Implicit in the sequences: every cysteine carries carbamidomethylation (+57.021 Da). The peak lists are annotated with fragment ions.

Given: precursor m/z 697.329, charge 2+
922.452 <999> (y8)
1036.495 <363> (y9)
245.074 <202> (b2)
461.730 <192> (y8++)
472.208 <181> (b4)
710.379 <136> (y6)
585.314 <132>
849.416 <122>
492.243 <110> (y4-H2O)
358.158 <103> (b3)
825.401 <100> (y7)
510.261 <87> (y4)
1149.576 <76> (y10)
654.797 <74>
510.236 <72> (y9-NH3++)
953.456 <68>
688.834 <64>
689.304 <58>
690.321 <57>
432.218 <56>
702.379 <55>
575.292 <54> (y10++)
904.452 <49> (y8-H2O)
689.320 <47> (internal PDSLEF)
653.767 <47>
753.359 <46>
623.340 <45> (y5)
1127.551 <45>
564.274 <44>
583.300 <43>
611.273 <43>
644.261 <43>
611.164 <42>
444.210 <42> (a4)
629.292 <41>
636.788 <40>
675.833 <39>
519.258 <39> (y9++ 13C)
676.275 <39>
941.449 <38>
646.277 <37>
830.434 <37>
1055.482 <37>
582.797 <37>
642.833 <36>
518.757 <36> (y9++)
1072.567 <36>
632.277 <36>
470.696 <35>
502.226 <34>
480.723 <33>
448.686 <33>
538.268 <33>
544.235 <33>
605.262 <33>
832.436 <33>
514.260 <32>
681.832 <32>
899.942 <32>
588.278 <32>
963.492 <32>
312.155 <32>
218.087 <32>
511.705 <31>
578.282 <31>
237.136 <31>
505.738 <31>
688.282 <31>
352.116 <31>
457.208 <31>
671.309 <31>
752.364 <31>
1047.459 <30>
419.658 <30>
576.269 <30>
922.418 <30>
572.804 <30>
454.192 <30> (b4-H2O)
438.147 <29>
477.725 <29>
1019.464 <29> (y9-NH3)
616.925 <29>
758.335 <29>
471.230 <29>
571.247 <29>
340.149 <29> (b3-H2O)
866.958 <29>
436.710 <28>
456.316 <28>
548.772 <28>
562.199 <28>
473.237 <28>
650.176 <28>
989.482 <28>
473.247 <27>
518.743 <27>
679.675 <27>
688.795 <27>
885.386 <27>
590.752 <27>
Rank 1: DEINPDSLEFSK (high)
PTMs: none | Elemental formula: C60H92N14O24 | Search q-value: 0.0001

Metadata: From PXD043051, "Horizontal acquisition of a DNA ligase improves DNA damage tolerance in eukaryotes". The origin of the sample is Adineta vaga. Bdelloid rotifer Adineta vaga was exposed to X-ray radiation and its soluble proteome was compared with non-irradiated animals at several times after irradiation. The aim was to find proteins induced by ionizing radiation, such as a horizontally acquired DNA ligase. Conditions of this sample: material: whole animal soluble protein extract. The peptides come from proteins digested with trypsin. Instrument = timsTOF Pro.